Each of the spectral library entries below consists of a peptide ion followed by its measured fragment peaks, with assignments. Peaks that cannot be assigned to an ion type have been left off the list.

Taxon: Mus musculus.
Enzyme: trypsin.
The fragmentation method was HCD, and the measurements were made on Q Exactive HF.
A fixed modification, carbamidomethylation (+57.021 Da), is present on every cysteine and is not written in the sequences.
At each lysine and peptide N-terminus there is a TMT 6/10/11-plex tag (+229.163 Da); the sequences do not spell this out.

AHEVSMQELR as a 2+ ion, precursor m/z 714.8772
  158.0924 16 y(1)-17
  175.1190 34 y(1)
  219.0799 4 internal SM
  230.1703 100 cleaved tag
  239.1140 6 internal HE-28
  249.0981 4 internal HE-18
  258.1087 6 internal QE
  260.1062 5 internal MQ
  267.1087 18 internal HE
  271.1764 7 y(2)-17
  273.2122 23 a(1)
  288.2029 34 y(2)
  301.2068 29 b(1)
  348.1652 5 internal HEV-18
  366.1772 5 internal HEV
  368.2027 8 b(5)-18^2
  377.2076 4 b(5)^2
  410.2711 7 a(2)
  438.2658 18 b(2)
  539.3141 5 a(3)
  567.3087 27 b(3)
  666.3771 13 b(4)
  735.3989 8 b(5)-18
  753.4094 9 b(5)
  763.3759 12 y(6)
  862.4423 13 y(7)
  884.4515 5 b(6)
  991.4859 11 y(8)
  1012.5078 4 b(7)
  1128.5468 11 y(9)
P(correct): 0.99